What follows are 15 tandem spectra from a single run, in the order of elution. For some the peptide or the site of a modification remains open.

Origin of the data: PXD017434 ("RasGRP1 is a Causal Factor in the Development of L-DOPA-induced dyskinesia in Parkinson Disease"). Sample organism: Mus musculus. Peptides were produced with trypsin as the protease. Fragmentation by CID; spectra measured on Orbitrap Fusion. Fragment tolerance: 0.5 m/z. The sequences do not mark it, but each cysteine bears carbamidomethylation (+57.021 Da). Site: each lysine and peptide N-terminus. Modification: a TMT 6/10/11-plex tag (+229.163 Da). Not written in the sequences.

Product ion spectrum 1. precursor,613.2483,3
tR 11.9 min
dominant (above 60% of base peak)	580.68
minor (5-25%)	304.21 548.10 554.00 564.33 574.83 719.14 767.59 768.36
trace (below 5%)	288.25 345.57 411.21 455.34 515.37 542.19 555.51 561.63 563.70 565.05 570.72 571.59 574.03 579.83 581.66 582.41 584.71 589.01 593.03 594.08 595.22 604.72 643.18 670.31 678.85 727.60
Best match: RS(ph)PSS(ph)EDDRDER, 60%; or RS(ph)PS(ph)SEDDRDER, 25%
Same sequence; the site is what is uncertain.
Identified fragments (best match): 580.68 is prec-H3PO4+++ | 574.83 is b7++ | 719.14 is b10-H3PO4++ | 304.21 is y2+ | 288.25 is y4++ | 542.19 is y8-H2O++

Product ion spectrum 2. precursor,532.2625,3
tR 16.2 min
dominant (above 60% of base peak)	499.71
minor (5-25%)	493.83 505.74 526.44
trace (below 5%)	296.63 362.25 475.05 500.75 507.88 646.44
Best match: RHS(ph)MQTEQIR, 90%
Chemical formula: C59[13C]4H109N21[15N]O22PS
Identified fragments: 499.71 is prec-H3PO4+++ | 296.63 is b3-H3PO4++ | 646.44 is y5+

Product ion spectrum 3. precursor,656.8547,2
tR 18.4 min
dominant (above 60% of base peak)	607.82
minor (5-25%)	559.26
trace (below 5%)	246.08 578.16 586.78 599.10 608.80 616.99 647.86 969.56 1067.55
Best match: KS(ph)PSEAR, 90%
Chemical formula: C47[13C]8H96N13[15N]2O19P
Identified fragments: 607.82 is prec-H3PO4++ | 559.26 is y5+ | 246.08 is y2+ | 969.56 is b5-H3PO4+ | 1067.55 is b5+

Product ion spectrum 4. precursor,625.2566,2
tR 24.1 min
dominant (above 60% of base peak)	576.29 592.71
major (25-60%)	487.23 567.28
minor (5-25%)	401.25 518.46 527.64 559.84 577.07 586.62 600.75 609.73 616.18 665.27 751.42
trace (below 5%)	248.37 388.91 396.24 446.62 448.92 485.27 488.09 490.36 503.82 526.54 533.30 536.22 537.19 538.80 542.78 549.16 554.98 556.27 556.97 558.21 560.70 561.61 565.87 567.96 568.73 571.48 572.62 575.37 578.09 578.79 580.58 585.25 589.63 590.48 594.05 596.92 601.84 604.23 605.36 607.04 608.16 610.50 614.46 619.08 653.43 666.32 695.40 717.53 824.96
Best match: SST(ph)PS(ph)PER, 40%; or S(ph)STPS(ph)PER, 30%; or SS(ph)TPS(ph)PER, 10%; or S(ph)ST(ph)PSPER, 5%
Same sequence; the site is what is uncertain.
Identified fragments (best match): 576.29 is prec-H3PO4++ | 567.28 is y5-H3PO4+ or b3-H2O+ | 487.23 is b3-H3PO4+ | 665.27 is y5+ | 616.18 is prec-H2O++ | 401.25 is y3+ | 751.42 is b5-H3PO4+ | 585.25 is b3+ | 488.09 is b3-H3PO4+ M+1 | 666.32 is y5+ M+1

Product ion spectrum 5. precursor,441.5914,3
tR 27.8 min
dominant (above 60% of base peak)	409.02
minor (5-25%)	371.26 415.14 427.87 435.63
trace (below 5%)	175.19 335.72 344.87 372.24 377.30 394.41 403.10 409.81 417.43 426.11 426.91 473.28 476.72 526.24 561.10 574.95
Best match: KTPS(ph)PVR, 60%; or KT(ph)PSPVR, 35%
Same sequence; the site is what is uncertain.
Identified fragments (best match): 409.02 is prec-H3PO4+++ | 427.87 is b4-H3PO4++ | 371.26 is y3+ | 435.63 is prec-H2O+++ | 344.87 is b2++ | 574.95 is b6++ | 526.24 is b6-H3PO4++ | 372.24 is y3+ M+1

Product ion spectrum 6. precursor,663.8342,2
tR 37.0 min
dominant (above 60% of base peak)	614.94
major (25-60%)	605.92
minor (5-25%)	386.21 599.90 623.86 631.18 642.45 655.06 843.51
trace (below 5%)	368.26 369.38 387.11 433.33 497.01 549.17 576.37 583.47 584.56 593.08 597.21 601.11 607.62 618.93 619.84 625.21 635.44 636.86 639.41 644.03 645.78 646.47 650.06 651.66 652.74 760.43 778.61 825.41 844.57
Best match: AGTITST(ph)PNR, 55%
Identified fragments: 614.94 is prec-H3PO4++ | 843.51 is b7-H3PO4+ | 386.21 is y3+ | 655.06 is prec-H2O++ | 844.57 is b7-H3PO4+ M+1 | 387.11 is y3+ M+1

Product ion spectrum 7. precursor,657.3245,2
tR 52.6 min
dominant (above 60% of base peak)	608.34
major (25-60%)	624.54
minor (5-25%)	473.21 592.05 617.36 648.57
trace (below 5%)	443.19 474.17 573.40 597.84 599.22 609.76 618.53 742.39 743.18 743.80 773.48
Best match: SGS(ph)LSNVAGGR, 30%; or S(ph)GSLSNVAGGR, 25%
Same sequence; the site is what is uncertain.
Identified fragments (best match): 608.34 is prec-H3PO4++ | 648.57 is prec-H2O++ | 773.48 is y8+ | 443.19 is b3-H3PO4+

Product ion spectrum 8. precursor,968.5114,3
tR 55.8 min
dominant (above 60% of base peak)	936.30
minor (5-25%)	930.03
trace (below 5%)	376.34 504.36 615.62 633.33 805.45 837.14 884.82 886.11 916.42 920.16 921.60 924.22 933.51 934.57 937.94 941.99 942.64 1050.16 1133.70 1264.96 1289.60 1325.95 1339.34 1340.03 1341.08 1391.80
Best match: S(ph)KKESGEGAEAEGATAEGAK, 45%; or SKKES(ph)GEGAEAEGATAEGAK, 45%
Same sequence; the site is what is uncertain.
Identified fragments (best match): 936.30 is prec-H3PO4+++ | 615.62 is b5-H3PO4++ | 504.36 is y3+

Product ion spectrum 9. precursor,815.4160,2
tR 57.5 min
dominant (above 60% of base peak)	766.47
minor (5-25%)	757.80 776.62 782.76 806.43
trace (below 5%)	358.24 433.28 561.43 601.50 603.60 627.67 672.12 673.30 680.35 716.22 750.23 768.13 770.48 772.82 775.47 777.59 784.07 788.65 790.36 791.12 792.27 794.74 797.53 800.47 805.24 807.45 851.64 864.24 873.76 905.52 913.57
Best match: QSLS(ph)QSEGAGK, 50%; or QS(ph)LSQSEGAGK, 45%
Same sequence; the site is what is uncertain.
Identified fragments (best match): 766.47 is prec-H3PO4++ | 806.43 is prec-H2O++ | 905.52 is y7+ | 561.43 is y4+

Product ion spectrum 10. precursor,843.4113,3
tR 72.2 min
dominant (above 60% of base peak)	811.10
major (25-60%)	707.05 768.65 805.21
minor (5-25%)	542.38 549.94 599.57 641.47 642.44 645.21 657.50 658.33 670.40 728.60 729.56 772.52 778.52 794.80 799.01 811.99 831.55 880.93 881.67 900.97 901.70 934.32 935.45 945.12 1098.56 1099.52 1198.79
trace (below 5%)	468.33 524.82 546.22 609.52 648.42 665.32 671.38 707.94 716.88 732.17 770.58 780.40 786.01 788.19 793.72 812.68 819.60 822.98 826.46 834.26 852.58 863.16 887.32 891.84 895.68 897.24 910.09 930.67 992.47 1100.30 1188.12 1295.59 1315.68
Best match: RSSQPS(ph)PTT(ph)VPASDSPPAK, 25%; or RSSQPS(ph)PT(ph)TVPASDSPPAK, 20%; or RS(ph)SQPS(ph)PTTVPASDSPPAK, 20%; or RSS(ph)QPS(ph)PTTVPASDSPPAK, 20%
Same sequence; the site is what is uncertain.
Identified fragments (best match): 811.10 is prec-H3PO4+++ | 707.05 is b10-H2O++ | 1098.56 is y9+ | 728.60 is y5+ | 670.40 is b4-H2O+ | 641.47 is y4+ | 549.94 is y9++ | 794.80 is b13-H3PO4++ | 935.45 is b6-NH3+ or b15-H2O++ | 657.50 is b9-H2O++ | 900.97 is b14++ | 642.44 is y4+ M+1 | 729.56 is y5+ M+1 | 542.38 is b3-H2O+ | 599.57 is y10++ | 895.68 is b15-H3PO4++ | 930.67 is y7+ | 826.46 is y6-NH3+ | 992.47 is b17-H3PO4++

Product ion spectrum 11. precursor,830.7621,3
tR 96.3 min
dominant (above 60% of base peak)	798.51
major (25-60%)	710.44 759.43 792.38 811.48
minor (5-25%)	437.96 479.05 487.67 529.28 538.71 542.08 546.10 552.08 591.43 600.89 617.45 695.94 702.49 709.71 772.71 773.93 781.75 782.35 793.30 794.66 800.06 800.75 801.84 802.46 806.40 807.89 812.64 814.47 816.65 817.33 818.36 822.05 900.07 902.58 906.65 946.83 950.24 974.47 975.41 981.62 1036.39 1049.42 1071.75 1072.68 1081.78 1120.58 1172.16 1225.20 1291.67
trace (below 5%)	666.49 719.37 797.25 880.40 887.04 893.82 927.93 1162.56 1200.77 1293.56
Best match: KSMS(ph)LDMGQPSQANTK, 65%; or KS(ph)MSLDMGQPSQANTK, 30%
Same sequence; the site is what is uncertain.
Identified fragments (best match): 798.51 is prec-H3PO4+++ | 801.84 is b11-H3PO4++ | 974.47 is y7+ | 975.41 is y7+ M+1 | 552.08 is y8++ or b6-H3PO4++ | 807.89 is b10++ | 900.07 is y14-H2O++ | 600.89 is b6++ | 617.45 is b7-H3PO4++ | 591.43 is y3+ | 437.96 is b4-H3PO4++ | 794.66 is y13-H3PO4++ | 1200.77 is b6+ | 666.49 is b7++

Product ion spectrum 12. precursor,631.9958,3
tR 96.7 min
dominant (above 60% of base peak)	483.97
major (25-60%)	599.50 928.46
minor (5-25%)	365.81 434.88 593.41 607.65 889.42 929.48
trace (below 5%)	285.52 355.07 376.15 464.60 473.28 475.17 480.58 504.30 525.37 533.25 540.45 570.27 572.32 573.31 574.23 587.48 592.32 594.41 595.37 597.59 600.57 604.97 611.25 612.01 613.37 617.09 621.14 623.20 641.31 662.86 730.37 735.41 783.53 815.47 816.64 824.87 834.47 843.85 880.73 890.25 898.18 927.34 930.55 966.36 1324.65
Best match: QNDVEIPS(ph)PTQK, 80%; or QNDVEIPSPT(ph)QK, 15%
Same sequence; the site is what is uncertain.
Identified fragments (best match): 483.97 is y6++ | 928.46 is b6+ | 599.50 is prec-H3PO4+++ | 365.81 is b8-H3PO4+++ | 929.48 is b6+ M+1 | 434.88 is y6-H3PO4++ | 376.15 is y1+ | 540.45 is y7++ | 815.47 is b5+ | 504.30 is y2+ | 604.97 is y8++ | 570.27 is b3-NH3+ | 816.64 is b5+ M+1

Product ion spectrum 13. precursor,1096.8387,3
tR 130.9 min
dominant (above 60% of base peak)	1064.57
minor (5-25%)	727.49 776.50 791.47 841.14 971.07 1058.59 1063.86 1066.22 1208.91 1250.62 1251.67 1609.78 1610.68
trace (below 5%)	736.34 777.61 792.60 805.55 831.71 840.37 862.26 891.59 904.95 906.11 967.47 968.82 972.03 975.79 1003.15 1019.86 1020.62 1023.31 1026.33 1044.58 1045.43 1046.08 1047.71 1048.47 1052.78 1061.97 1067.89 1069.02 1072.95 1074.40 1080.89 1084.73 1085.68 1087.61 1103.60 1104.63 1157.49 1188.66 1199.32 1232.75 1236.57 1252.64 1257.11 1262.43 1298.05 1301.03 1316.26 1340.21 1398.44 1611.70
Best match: MGQAGSTIS(ph)NSHAQPFDFPDDSQNAK, 55%; or MGQAGSTISNS(ph)HAQPFDFPDDSQNAK, 30%
Same sequence; the site is what is uncertain.
Identified fragments (best match): 1064.57 is prec-H3PO4+++ | 971.07 is b17-H3PO4++ or y25-H2O+++ | 791.47 is b14-H3PO4++ | 1250.62 is y9+ | 1610.68 is y12+ M+1 | 1609.78 is y12+ | 727.49 is b13-H3PO4++ | 1103.60 is y8+ | 1104.63 is y8+ M+1 | 1157.49 is y18++ | 1257.11 is b21++

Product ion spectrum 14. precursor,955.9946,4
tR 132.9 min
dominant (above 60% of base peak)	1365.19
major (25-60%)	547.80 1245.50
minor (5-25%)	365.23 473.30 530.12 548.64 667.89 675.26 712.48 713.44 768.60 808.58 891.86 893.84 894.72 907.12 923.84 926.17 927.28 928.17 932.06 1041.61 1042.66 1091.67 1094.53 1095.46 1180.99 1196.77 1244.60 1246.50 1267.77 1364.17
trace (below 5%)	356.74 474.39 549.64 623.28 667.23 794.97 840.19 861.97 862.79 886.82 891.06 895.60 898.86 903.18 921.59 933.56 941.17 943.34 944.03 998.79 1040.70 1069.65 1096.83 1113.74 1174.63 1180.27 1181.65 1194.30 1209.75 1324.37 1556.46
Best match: LPEDDEPPARPPAPAGAS(ph)PLAEPAAPPSTPAAPK, 90%
Chemical formula: C162[13C]8H269N40[15N]2O55P
Identified fragments: 547.80 is y9++ | 712.48 is y5+ | 907.12 is y17-H3PO4++ | 1244.60 is b22++ | 928.17 is b6+ | 1364.17 is b25++ | 1094.53 is y9+ | 713.44 is y5+ M+1 | 473.30 is y2+ | 675.26 is b10++ | 891.86 is b15++ | 1180.27 is b21++ | 356.74 is y5++

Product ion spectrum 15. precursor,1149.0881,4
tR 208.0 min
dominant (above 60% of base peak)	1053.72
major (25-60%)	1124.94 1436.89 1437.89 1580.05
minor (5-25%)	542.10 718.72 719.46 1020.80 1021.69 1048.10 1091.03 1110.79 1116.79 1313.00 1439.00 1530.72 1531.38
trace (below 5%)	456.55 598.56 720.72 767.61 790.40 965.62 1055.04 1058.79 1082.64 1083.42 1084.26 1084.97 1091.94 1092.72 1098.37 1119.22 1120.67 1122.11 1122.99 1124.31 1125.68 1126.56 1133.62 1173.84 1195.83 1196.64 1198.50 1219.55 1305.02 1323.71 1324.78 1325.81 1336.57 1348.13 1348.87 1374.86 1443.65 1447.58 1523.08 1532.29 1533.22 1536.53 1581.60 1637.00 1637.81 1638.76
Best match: IIPTLEEGLQLPS(ph)PTATSQLPLESDAVECLNYQHYK, 65%; or IIPTLEEGLQLPSPT(ph)ATSQLPLESDAVECLNYQHYK, 10%; or IIPTLEEGLQLPSPTATS(ph)QLPLESDAVECLNYQHYK, 5%
Same sequence; the site is what is uncertain.
Identified fragments (best match): 1436.89 is b11+ | 1124.94 is prec-H3PO4++++ | 1020.80 is y25-H3PO4+++ or y24+++ | 1091.03 is y26+++ | 1323.71 is b10+ | 1324.78 is b10+ M+1 | 767.61 is b5+ | 1195.83 is b9+ | 1196.64 is b9+ M+1